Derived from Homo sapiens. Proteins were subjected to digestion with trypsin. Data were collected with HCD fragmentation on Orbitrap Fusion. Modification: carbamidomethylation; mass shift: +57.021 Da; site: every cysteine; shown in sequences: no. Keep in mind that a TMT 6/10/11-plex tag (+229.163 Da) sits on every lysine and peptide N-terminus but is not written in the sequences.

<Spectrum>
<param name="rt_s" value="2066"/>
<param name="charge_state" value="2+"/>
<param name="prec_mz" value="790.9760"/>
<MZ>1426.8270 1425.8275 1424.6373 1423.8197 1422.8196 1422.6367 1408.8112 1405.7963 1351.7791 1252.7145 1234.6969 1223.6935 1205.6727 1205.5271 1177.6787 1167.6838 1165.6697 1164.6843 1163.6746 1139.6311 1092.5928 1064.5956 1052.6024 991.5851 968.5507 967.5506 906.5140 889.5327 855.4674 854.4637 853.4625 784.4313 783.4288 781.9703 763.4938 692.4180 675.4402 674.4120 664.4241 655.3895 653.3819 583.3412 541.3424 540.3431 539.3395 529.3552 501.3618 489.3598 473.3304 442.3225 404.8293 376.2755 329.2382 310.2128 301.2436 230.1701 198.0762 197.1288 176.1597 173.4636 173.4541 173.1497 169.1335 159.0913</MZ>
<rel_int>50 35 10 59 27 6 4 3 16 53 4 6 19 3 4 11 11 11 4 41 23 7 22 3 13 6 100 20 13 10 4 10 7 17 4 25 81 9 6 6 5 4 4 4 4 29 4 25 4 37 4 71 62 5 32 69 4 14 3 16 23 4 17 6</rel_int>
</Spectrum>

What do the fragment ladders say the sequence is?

Neutral mass 1579.937 Da (precursor m/z 790.9760, 2+).

y series, read from the C-terminus, starting from water plus a proton (19.018):
y1 376.2755: +357.2577 = K(+229.16)
y2 489.3598: +113.0843 = L/I
y3 675.4402: +186.0804 = W
y5 889.5327: +214.0925 = possibly D + V
y6 1052.6024: +163.0697 = Y
y7 1139.6311: +87.0287 = S
y8 1252.7145: +113.0834 = L/I
Last y -> MH+ (whole peptide): 328.23 = V with the terminal +229.16

b series, N-terminal end first, starting from the mass of a proton (1.007):
b1 329.2382: +328.2309 = V with the terminal +229.16
b2 442.3225: +113.0843 = L/I
b3 529.3552: +87.0327 = S
b4 692.4180: +163.0628 = Y
b6 906.5140: +214.0960 = possibly D + V
b7 1092.5928: +186.0788 = W
b8 1205.6727: +113.0799 = L/I
From the end of the b ladder to the whole peptide (MH+, less water): 357.26 = K(+229.16)

So far the sequence reads VLSY[214.0960]WLK, with masses in place of the unread parts. Read L as L or I.

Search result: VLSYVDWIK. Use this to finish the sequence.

The gap of 214.0960 is VD, calculated 214.095.
Its calculated mass is 1579.938 Da, and the precursor gives 1579.937.

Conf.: 99%
Identified fragments:
159.0913 → imm. W
230.1701 → tag ion
301.2436 → a1
329.2382 → b1
376.2755 → y1
442.3225 → b2
489.3598 → y2
501.3618 → a3
529.3552 → b3
664.4241 → a4
674.4120 → b4-H2O
675.4402 → y3
692.4180 → b4
781.9703 → prec-H2O++
889.5327 → y5
906.5140 → b6
1052.6024 → y6
1064.5956 → a7
1092.5928 → b7
1139.6311 → y7
1177.6787 → a8
1205.6727 → b8
1234.6969 → y8-H2O
1252.7145 → y8